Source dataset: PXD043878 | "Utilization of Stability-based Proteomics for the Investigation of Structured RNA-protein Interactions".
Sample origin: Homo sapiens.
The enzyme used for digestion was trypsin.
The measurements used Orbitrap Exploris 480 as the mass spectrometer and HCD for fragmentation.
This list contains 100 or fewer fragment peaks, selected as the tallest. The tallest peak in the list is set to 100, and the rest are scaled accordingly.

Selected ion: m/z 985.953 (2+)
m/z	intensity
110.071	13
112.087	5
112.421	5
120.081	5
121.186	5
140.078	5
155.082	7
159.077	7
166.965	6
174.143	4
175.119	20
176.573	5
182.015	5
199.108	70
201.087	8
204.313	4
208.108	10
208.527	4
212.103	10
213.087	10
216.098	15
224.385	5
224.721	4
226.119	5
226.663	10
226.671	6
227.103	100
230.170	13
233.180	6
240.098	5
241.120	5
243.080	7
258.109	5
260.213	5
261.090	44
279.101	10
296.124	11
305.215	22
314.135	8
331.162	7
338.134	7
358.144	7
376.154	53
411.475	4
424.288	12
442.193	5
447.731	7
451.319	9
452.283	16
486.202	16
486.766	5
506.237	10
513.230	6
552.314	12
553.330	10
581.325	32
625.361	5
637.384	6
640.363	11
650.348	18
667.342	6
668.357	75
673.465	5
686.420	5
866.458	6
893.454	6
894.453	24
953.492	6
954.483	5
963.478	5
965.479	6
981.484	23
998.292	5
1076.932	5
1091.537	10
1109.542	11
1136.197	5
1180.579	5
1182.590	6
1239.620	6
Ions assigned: 279.101 y_2 +EM, 376.154 y_3 +P, 452.283 b_1 +[TMTpro]-F, 581.325 b_2 +E, 668.357 b_3 +S, 894.453 b_5 +PE, 981.484 b_6 +S, 1109.542 b_7 +Q, 1180.579 b_8 +A, 261.090 y_2-H2O, 358.144 y_3-H2O, 486.202 y_4-H2O, 650.348 b_3-H2O, 963.478 b_6-H2O, 1091.537 b_7-H2O, 424.288 a_1, 553.330 a_2, 640.363 a_3, 866.458 a_5, 953.492 a_6, 296.124 ESP-H2O internal, 314.135 ESP internal, 442.193 PESQ internal, 513.230 PESQA internal, 120.081 F immonium, 305.215 cleaved tag
Sequence: [TMTpro]-FESPESQASAEQPEM
Confidence: 99%
Formula: C77[13C]7H128N18[15N]2O32S; Theoretical neutral mass: 1969.8900 Da; Matched intensity: 46%; Backbone bonds with an ion: 9 of 14; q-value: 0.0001; Protein match: Vacuolar protein sorting-associated protein 26A (VPS26A, O75436); Residues: 313-327; Protein's organism: Homo sapiens; Measured neutral mass: 1969.891 Da; Order not shown by the fragments: P4-E5, S9-Q12, E14-M15